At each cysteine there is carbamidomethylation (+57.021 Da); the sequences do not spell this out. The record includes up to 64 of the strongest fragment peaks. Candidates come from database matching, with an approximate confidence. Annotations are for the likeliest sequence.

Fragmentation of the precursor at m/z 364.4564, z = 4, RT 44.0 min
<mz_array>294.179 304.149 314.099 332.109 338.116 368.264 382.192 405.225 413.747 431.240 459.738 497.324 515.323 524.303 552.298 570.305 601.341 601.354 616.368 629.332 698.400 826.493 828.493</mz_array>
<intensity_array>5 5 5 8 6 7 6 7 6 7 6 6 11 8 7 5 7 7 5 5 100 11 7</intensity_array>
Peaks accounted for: 294.179 (y2 +FK); 431.240 (y3 +H); 601.341 (y5 +GL); 698.400 (y6 +P); 826.493 (y7 +K); 413.747 (y7++); 314.099 (int. ESD-H2O); 332.109 (int. ESD); 405.225 (int. PGLH)
Assignment: VVESDVKPGLHFK (confidence 90%)
Modifications: none; Monoisotopic mass: 1453.7929 Da; Precursor mass error: +2.5 ppm; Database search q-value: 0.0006

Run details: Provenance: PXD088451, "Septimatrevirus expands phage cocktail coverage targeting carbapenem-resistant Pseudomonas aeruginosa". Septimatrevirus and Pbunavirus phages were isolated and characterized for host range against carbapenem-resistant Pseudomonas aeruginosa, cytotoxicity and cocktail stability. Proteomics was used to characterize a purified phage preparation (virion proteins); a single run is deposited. The digest was prepared with trypsin. Analysis was carried out on timsTOF HT.